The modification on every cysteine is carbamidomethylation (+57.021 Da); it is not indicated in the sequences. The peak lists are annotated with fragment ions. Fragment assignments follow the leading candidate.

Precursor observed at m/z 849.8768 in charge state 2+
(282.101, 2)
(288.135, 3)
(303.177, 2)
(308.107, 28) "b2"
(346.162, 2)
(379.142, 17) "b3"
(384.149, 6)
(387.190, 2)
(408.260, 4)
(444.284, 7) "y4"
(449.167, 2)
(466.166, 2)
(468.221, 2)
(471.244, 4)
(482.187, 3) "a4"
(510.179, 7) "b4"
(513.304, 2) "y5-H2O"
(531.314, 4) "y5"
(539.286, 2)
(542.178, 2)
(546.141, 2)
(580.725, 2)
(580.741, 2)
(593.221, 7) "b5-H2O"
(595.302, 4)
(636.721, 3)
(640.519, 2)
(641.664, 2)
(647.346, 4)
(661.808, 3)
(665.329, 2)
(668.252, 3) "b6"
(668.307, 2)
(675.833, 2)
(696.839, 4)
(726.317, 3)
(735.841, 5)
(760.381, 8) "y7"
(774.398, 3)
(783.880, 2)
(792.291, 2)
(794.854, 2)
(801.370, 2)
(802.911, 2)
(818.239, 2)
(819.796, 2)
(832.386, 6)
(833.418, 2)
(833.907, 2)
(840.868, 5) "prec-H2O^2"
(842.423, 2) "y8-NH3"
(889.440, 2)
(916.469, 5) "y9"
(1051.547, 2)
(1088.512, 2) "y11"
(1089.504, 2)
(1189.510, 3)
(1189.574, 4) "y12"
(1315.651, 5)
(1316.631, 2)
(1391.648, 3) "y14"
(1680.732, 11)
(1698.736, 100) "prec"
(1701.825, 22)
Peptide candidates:
* FCAMTGDGVNDSPSLK (99%)
Chemical formula: C70H111N19O26S2 | Theoretical neutral mass: 1697.7389 Da | Precursor error: +0.1 ppm | Order not fixed by the main ion series: F1-C2, G8-V9, N10-D11, P13-K16

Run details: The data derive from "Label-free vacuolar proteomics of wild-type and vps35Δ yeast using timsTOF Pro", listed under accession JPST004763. Sample organism: Saccharomyces cerevisiae. Sample details: strain: BY4741; material: isolated vacuoles; genotype: vps35 deletion; time: stationary phase. Proteolysis: trypsin. Spectrometer: timsTOF Pro.